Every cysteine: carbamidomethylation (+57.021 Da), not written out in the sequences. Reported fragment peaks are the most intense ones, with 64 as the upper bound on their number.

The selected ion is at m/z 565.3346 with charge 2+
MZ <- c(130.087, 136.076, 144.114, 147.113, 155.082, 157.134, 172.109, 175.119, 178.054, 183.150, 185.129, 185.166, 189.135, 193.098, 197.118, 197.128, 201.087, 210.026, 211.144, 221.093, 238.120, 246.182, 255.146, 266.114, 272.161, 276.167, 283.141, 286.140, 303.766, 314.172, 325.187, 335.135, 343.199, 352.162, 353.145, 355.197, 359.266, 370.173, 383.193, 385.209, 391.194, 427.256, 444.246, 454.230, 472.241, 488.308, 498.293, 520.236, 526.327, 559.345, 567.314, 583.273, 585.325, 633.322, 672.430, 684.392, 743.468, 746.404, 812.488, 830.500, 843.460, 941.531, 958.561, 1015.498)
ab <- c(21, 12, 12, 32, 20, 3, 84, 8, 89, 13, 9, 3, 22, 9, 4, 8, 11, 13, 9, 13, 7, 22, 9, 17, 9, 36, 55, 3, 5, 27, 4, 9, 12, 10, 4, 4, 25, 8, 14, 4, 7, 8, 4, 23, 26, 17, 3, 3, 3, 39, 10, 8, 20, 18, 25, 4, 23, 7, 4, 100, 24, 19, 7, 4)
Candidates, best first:
1) (+43.01)-KQSALAELVK | 90%
Mass error: +3.9 ppm
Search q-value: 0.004
Precursor neutral mass: 1128.655 Da
Labelled peaks: y1 147.113, y2 246.182, y3 359.266, y4 488.308, y5 559.345, y6 672.430, y7 743.468, y8 830.500, y9 958.561, b1 172.109, y1-NH3 130.087, y8-H2O 812.488, y9-NH3 941.531, b2-NH3 283.141, b3-NH3 370.173, a1 144.114, AL-CO internal 157.134, AL internal 185.129, AE internal 201.087, SAL internal 272.161, LAE internal 314.172, SALA internal 343.199, ALAE internal 385.209, LAEL internal 427.256

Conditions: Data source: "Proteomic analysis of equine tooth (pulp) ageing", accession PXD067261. The sample was taken from Equus caballus. Label-free proteomics of horse cheek tooth dental pulp to characterise protein changes with ageing and dental disease. Teeth came from mature adult, old healthy and diseased (apical infection) horses, with old healthy teeth as age-matched controls for disease. Conditions of this sample: material: dental pulp of cheek tooth; extract: guanidine hydrochloride extract. The digestion used trypsin. The measurements were made on Q Exactive HF.